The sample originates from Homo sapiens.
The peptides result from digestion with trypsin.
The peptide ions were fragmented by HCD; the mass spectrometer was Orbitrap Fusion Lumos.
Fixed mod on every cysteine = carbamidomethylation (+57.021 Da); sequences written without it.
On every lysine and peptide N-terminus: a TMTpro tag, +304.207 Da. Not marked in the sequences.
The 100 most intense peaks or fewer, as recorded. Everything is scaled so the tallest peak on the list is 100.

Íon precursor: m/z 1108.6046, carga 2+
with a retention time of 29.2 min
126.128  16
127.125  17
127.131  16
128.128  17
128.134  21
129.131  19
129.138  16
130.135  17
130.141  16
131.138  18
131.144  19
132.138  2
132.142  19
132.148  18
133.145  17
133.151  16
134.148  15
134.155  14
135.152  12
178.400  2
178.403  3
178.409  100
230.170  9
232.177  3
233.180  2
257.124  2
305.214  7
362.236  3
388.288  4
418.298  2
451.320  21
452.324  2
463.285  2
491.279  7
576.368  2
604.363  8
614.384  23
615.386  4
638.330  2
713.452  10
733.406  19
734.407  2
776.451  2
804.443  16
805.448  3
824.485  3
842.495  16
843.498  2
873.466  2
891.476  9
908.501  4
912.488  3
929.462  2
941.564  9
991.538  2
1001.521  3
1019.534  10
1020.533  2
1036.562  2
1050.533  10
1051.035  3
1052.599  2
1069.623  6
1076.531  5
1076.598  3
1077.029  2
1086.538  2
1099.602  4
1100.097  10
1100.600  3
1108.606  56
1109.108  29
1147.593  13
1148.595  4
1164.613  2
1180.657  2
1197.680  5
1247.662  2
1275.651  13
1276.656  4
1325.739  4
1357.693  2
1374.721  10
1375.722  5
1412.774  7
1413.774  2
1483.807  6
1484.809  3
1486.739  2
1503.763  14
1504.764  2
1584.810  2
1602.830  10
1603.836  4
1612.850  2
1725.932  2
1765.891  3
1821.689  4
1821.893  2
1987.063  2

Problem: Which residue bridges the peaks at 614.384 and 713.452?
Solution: Gap 99.068: valine (V), residue mass 99.068.

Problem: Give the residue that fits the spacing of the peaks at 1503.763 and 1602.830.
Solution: The spacing comes out at 99.067. That corresponds to valine (V), residue mass 99.068.

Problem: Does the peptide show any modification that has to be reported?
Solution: Nope.

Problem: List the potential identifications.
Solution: GELEASQQQVEVYK [0.99]

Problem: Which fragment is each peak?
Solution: y1 (451.320), y2 (614.384), y3 (713.452), y4 (842.495), y5 (941.564), y6 (1069.623), y7 (1197.680), y8 (1325.739), y9 (1412.774), y10 (1483.807), y11 (1612.850), y12 (1725.932), b1 (362.236), b2 (491.279), b3 (604.363), b4 (733.406), b5 (804.443), b6 (891.476), b7 (1019.534), b8 (1147.593), b9 (1275.651), b10 (1374.721), b11 (1503.763), b12 (1602.830), b13 (1765.891), y4-H2O (824.485), y6-NH3 (1052.599), y7-NH3 (1180.657), b6-H2O (873.466), b7-H2O (1001.521), b10-NH3 (1357.693), b11-NH3 (1486.739), b12-H2O (1584.810), a2 (463.285), a3 (576.368), a5 (776.451), a7 (991.538), a9 (1247.662), precursor-H2O²⁺ (1099.602), precursor-NH3²⁺ (1100.097), precursor²⁺ (1108.606), QQ internal (257.124), whole tag (305.214), reporter ion (126.128), reporter ion (127.125), reporter ion (127.131), reporter ion (128.128), reporter ion (128.134), reporter ion (129.131), reporter ion (129.138), reporter ion (130.135), reporter ion (130.141), reporter ion (131.138), reporter ion (131.144), reporter ion (132.138), reporter ion (132.142), reporter ion (132.148), reporter ion (133.145), reporter ion (133.151), reporter ion (134.148), reporter ion (134.155), reporter ion (135.152), y1 M+1 (452.324), y2 M+1 (615.386), b4 M+1 (734.407), b5 M+1 (805.448), y4 M+1 (843.498), b7 M+1 (1020.533), precursor-NH3²⁺ M+1 (1100.600), precursor²⁺ M+1 (1109.108), b8 M+1 (1148.595), b9 M+1 (1276.656), b10 M+1 (1375.722), y9 M+1 (1413.774), y10 M+1 (1484.809), b11 M+1 (1504.764), b12 M+1 (1603.836)

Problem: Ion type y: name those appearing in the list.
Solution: y1, y2, y3, y4, y5, y6, y7, y8, y9, y10, y11 and y12.

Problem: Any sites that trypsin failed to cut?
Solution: The peptide contains none.

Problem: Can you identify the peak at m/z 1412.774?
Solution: m/z 1412.774 is due to y9, that is, the last 9 residues (SQQQVEVYK), charge 1+.

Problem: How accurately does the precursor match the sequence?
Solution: Computed m/z 1108.6064, giving -1.6 ppm error.